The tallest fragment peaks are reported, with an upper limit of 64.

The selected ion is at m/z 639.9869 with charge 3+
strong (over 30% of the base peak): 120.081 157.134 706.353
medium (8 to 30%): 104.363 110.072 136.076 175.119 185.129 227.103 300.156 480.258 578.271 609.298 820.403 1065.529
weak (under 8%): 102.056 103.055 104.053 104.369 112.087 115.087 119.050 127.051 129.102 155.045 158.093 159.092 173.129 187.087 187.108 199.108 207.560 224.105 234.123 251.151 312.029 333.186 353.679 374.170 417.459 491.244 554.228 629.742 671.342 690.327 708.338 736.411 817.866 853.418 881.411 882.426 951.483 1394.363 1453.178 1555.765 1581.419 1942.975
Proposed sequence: ALDVLHSTNNFPEFTGR, probability 0.99
Modified residues: none; Calculated mass: 1916.9381 Da; Precursor error: +0.4 ppm; Share of listed intensity explained: 68%; Backbone bonds with an ion: 10 of 16; Observed mass: 1916.939 Da; Order not shown by the fragments: A1-L2, V4-S7, T8-N9, T15-G16
Ion assignments: 102.056 (immonium E) | 110.072 (immonium H) | 112.087 (immonium R-NH3) | 120.081 (immonium F) | 157.134 (a2) | 158.093 (y1-NH3) | 175.119 (y1) | 185.129 (b2) | 199.108 (internal PE-CO) | 227.103 (internal PE) | 251.151 (internal LH) | 300.156 (b3) | 333.186 (y3) | 353.679 (y6^2) | 374.170 (internal FPE) | 480.258 (y4) | 609.298 (y5) | 706.353 (y6) | 736.411 (b7) | 853.418 (y7) | 951.483 (b9) | 1065.529 (b10)

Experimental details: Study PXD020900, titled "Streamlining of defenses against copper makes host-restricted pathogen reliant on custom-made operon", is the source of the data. Derived from Bordetella bronchiseptica. Protein cleavage by trypsin. Instrument for these spectra: Q Exactive.